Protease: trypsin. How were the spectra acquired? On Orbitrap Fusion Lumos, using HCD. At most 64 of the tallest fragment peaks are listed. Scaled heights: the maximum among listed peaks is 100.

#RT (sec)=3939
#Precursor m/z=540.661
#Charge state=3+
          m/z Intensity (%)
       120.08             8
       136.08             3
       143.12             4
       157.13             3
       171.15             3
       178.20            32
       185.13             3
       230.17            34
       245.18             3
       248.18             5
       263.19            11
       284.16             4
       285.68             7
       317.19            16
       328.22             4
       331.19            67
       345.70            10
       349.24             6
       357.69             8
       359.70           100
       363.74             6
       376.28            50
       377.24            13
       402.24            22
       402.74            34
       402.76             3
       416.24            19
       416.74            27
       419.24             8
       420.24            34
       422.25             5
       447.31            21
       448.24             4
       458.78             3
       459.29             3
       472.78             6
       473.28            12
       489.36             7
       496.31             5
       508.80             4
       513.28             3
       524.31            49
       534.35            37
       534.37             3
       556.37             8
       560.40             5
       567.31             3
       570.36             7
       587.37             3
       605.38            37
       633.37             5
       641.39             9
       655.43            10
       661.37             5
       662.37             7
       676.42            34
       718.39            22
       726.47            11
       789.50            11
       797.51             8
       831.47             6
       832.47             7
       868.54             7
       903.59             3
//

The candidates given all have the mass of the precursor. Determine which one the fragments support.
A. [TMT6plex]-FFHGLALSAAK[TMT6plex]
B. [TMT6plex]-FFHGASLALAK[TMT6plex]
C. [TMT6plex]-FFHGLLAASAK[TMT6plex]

Answer: C
Matched b and y fragment ions: 12 for A, 9 for B and 15 for C.

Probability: 0.99
Peak annotations:
| m/z | ion |
|---|---|
| 359.70 | b4++ |
| 331.19 | b3++ |
| 376.28 | y1 |
| 524.31 | b2 |
| 534.35 | y3 |
| 605.38 | y4 |
| 230.17 | cleaved tag |
| 676.42 | y5 |
| 718.39 | b4 |
| 447.31 | y2 |
| 416.24 | b5++ |
| 377.24 | b1 |
| 789.50 | y6 |
| 120.08 | immonium F |
| 472.78 | b6++ |
| 349.24 | a1 |
| 831.47 | b5 |
| 496.31 | a2 |
| 633.37 | a3 |
| 661.37 | b3 |
| 157.13 | internal LA-CO |
| 587.37 | y4-H2O |
| 185.13 | internal LA |